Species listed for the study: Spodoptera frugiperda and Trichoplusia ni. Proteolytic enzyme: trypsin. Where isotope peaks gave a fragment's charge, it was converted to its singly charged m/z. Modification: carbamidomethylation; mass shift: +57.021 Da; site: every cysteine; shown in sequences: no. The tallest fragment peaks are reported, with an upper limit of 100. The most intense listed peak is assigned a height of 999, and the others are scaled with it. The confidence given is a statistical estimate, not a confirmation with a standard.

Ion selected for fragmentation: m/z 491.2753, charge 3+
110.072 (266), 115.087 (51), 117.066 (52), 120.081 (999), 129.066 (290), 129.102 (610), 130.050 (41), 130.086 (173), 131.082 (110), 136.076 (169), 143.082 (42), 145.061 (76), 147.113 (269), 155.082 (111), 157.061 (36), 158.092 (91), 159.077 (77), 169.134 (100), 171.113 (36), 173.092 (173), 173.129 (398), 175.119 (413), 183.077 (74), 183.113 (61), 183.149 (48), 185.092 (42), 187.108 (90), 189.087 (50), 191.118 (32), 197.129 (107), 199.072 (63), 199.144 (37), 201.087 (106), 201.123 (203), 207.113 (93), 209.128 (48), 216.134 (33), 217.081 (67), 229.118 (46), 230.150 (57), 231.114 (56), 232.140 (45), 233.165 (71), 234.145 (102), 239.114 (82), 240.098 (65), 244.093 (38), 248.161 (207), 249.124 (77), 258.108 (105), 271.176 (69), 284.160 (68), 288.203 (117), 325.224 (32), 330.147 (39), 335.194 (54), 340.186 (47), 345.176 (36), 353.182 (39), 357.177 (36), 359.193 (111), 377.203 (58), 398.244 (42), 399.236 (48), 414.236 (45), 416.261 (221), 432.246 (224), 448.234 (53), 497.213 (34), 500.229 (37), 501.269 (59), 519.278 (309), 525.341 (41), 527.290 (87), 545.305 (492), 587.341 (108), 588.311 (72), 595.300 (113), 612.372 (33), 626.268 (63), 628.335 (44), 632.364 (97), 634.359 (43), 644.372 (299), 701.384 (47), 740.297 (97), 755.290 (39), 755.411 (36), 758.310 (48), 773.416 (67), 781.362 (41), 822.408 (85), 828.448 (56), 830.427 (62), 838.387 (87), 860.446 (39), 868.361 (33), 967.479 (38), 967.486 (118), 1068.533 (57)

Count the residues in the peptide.
Number of residues: 13.

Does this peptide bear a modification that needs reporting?
The answer is no.

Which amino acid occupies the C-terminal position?
Arginine [R].

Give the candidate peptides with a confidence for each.
SLKPVSSEVEQIR - 99%

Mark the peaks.
175.119 y1, 288.203 y2, 416.261 y3, 545.305 y4, 644.372 y5, 773.416 y6, 860.446 y7, 201.123 b2, 525.341 b5, 612.372 b6, 828.448 b8, 158.092 y1-17, 271.176 y2-17, 399.236 y3-17, 527.290 y4-18, 755.411 y6-18, 183.113 b2-18, 173.129 a2, 284.160 internal PVS, 325.224 internal KPV, 357.177 internal VEQ

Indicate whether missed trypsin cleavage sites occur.
No missed sites.

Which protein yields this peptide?
Uncharacterized protein LOC118277469 isoform X1 (LOC118277469, A0A9R0EX24, Spodoptera frugiperda), residues 6908 to 6920 (not unique: other genes encoding it, 2).

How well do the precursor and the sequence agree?
Error in ppm: -0.1 (calculated m/z 491.2753).